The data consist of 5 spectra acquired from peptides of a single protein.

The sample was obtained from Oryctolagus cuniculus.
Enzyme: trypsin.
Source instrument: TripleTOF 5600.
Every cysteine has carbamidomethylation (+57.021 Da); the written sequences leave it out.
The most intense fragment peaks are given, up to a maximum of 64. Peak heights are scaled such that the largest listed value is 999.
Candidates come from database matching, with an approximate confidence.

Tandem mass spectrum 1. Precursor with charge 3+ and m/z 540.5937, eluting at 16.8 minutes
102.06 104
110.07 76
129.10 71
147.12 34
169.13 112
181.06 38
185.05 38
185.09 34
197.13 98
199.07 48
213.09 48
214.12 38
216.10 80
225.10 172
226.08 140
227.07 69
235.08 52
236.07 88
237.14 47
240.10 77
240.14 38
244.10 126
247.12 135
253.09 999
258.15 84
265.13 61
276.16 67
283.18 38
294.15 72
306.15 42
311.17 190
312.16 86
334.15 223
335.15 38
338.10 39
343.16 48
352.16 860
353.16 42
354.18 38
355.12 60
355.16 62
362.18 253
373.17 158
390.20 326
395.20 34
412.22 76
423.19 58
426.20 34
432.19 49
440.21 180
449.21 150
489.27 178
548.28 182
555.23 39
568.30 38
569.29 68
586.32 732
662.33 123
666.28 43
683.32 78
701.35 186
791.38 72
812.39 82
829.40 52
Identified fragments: {"276.16": "y2 +EK", "390.20": "y3 +N", "489.27": "y4 +V", "586.32": "y5 +P", "701.35": "y6 +D", "829.40": "y7 +Q", "253.09": "b2 +DH", "352.16": "b3 +V", "449.21": "b4 +P", "548.28": "b5 +V", "662.33": "b6 +N", "791.38": "b7 +E", "129.10": "y1-H2O", "258.15": "y2-H2O", "373.17": "y3-NH3", "568.30": "y5-H2O", "569.29": "y5-NH3", "812.39": "y7-NH3", "235.08": "b2-H2O", "334.15": "b3-H2O", "225.10": "a2", "169.13": "internal-VP-CO", "197.13": "internal-VP", "214.12": "internal-VN", "216.10": "internal-NE-CO", "226.08": "internal-NE-H2O", "237.14": "internal-HV", "244.10": "internal-NE", "311.17": "internal-PVN", "343.16": "internal-VNE", "110.07": "immonium H"}
Best hit: DHVPVNEQDPVNEK (prob. 99%)

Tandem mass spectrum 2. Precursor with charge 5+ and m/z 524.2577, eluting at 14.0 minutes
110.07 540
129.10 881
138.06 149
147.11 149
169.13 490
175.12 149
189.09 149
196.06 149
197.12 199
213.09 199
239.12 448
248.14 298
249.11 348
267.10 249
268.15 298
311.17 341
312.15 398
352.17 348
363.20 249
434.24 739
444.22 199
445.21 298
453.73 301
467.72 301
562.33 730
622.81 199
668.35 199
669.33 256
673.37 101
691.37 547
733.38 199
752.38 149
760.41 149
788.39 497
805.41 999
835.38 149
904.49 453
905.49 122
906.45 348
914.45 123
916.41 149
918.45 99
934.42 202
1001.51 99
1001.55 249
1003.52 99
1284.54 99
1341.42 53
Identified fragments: {"363.20": "y3 +STR", "434.24": "y4 +A", "562.33": "y5 +K", "691.37": "y6 +E", "805.41": "y7 +N", "904.49": "y8 +V", "1001.55": "y9 +P", "267.10": "b2 +HE", "835.38": "b7", "467.72": "b8++ +V", "312.15": "b8+++", "622.81": "b11++ +PVN", "752.38": "b20+++", "673.37": "y6-H2O", "788.39": "y7-NH3", "444.22": "y8-NH3++", "916.41": "b8-H2O", "239.12": "a2", "213.09": "internal-DP", "311.17": "internal-PVN", "110.07": "immonium H"}
Best hit: HETSKDHVPVNEQDPVNEKASTR (prob. 99%)

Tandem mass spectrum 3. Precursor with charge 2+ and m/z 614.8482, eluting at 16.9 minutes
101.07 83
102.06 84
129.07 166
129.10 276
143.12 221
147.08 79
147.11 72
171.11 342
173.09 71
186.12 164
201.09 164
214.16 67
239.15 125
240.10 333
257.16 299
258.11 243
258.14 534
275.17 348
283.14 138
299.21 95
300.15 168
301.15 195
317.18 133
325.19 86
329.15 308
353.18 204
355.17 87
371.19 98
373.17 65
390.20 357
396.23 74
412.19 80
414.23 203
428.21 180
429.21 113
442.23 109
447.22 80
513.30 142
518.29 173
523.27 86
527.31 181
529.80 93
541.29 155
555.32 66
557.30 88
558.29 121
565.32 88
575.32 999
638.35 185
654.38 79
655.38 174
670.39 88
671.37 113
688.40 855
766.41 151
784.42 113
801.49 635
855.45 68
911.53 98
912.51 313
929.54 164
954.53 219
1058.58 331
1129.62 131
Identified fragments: {"147.11": "y1 +K", "275.17": "y2 +Q", "390.20": "y3 +D", "518.29": "y4 +K", "575.32": "y5 +G", "688.40": "y6 +L", "801.49": "y7 +L", "929.54": "y8 +Q", "1058.58": "y9 +E", "529.80": "y9++", "1129.62": "y10 +A", "565.32": "y10++", "171.11": "b2 +VA", "300.15": "b3 +E", "428.21": "b4 +Q", "541.29": "b5 +L", "654.38": "b6 +L", "954.53": "b9 +GKD", "129.10": "y1-H2O", "257.16": "y2-H2O", "258.14": "y2-NH3", "373.17": "y3-NH3", "557.30": "y5-H2O", "558.29": "y5-NH3", "670.39": "y6-H2O", "671.37": "y6-NH3", "911.53": "y8-H2O", "912.51": "y8-NH3", "143.12": "a2", "513.30": "a5", "186.12": "internal-GK", "240.10": "internal-EQ-H2O", "258.11": "internal-EQ", "299.21": "internal-LGK", "301.15": "internal-GKD", "329.15": "internal-AEQ", "353.18": "internal-EQL-H2O", "371.19": "internal-EQL", "414.23": "internal-LGKD", "429.21": "internal-GKDQ", "442.23": "internal-AEQL", "102.06": "immonium E"}
Best hit: VAEQLLGKDQK (prob. 99%)

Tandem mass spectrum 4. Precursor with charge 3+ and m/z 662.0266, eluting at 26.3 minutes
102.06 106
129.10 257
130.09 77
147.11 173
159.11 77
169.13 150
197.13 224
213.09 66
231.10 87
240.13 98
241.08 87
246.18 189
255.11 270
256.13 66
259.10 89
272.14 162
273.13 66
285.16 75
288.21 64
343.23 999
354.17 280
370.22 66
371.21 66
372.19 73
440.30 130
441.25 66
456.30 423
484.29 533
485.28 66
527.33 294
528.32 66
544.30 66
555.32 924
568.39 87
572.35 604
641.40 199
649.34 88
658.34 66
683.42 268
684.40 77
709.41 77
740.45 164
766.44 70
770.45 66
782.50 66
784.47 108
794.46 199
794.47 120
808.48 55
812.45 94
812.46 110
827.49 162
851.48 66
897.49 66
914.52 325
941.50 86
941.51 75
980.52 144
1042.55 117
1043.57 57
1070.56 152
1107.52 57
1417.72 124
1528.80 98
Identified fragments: {"147.11": "y1 +K", "246.18": "y2 +V", "343.23": "y3 +P", "641.40": "y6 +GQI", "740.45": "y7 +V", "827.49": "y8 +S", "914.52": "y9 +S", "1043.57": "y10 +E", "272.14": "b2 +DR", "371.21": "b3 +V", "484.29": "b4 +L", "555.32": "b5 +A", "683.42": "b6 +K", "812.46": "b7 +E", "941.50": "b8 +E", "1070.56": "b9 +E", "130.09": "y1-NH3", "897.49": "y9-NH3", "255.11": "b2-NH3", "354.17": "b3-NH3", "794.46": "b7-H2O", "527.33": "a5", "784.47": "a7", "1042.55": "a9", "169.13": "internal-PV-CO", "197.13": "internal-PV", "285.16": "internal-VGQ", "372.19": "internal-SVGQ", "440.30": "internal-RVLA", "102.06": "immonium E"}
Best hit: DRVLAKEEESSVGQIPVK (prob. 99%)

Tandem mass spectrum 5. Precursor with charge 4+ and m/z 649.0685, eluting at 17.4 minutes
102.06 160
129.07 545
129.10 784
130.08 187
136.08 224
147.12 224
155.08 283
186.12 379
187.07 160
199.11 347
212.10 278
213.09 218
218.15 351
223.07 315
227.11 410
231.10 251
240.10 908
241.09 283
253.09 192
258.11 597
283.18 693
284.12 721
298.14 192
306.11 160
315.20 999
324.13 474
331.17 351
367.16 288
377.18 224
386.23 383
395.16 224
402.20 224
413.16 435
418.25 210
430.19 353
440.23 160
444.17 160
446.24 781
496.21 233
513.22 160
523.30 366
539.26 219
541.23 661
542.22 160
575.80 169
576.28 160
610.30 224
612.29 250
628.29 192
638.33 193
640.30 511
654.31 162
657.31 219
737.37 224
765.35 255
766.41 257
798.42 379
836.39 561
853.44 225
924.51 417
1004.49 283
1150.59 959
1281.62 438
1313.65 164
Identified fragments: {"218.15": "y2 +AK", "315.20": "y3 +P", "386.23": "y4 +A", "523.30": "y5 +H", "638.33": "y6 +D", "766.41": "y7 +K", "853.44": "y8 +S", "924.51": "y9 +A", "1150.59": "y11 +PE", "575.80": "y11++", "1313.65": "y12 +Y", "798.42": "y15++ +PGK", "258.11": "b2 +EQ", "513.22": "b5 +TPG", "129.10": "y1-H2O", "130.08": "y1-NH3", "240.10": "b2-H2O", "496.21": "b5-NH3", "102.06": "a1", "283.18": "internal-PGK", "284.12": "internal-PGE", "298.14": "internal-PEA", "324.13": "internal-DHA", "402.20": "internal-ASKD", "446.24": "internal-PGKY", "628.29": "internal-PEASKD"}
Best hit: EQTPGEEQVPGKYPEASKDHAPAK (prob. 99%)

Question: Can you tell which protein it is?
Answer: Semen coagulum protein (SVP200, A0A7M1IL81).

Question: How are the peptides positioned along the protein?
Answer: DRVLAKEEESSVGQIPVK (549-566), EQTPGEEQVPGKYPEASKDHAPAK (651-674), VAEQLLGKDQK (775-785), HETSKDHVPVNEQDPVNEKASTR (1063-1085), DHVPVNEQDPVNEK (1068-1081).

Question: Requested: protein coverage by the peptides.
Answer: Coverage 6% (76/1170 residues).